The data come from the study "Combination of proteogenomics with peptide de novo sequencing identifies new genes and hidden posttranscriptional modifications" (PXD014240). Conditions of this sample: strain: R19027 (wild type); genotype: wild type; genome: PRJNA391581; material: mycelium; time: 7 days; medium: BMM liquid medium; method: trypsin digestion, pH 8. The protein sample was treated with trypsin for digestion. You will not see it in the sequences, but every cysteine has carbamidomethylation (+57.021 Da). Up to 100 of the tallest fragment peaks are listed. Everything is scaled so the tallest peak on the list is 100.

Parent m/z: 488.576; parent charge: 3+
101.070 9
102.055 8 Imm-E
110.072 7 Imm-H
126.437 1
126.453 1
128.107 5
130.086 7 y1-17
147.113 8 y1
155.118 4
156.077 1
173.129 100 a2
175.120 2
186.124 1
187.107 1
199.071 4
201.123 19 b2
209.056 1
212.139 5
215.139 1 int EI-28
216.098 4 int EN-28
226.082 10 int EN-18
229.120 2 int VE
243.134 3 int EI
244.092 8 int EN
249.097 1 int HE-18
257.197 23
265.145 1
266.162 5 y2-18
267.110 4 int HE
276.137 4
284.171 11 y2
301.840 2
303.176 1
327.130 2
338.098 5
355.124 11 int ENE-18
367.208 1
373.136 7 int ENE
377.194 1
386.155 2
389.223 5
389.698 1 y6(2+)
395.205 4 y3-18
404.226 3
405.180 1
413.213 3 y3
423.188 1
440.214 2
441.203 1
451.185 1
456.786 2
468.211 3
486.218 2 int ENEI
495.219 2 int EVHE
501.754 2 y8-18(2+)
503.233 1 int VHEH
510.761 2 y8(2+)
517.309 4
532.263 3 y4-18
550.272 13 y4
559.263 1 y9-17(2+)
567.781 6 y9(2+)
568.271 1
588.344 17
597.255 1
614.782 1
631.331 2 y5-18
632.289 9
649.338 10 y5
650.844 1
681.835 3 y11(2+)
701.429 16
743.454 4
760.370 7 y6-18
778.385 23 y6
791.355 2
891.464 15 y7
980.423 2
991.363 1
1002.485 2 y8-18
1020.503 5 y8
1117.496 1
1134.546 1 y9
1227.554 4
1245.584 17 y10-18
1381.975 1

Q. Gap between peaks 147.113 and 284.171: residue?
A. They sit 137.058 apart, and that matches histidine (H) (residue mass 137.059).

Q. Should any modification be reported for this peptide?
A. None to report.

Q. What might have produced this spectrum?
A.
  TVENEIEVHEHK 0.99

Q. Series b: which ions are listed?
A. b2.

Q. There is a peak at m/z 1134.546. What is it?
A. The ion y9 accounts for m/z 1134.546: the last 9 residues (NEIEVHEHK), charge 1+.

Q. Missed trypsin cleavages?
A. None.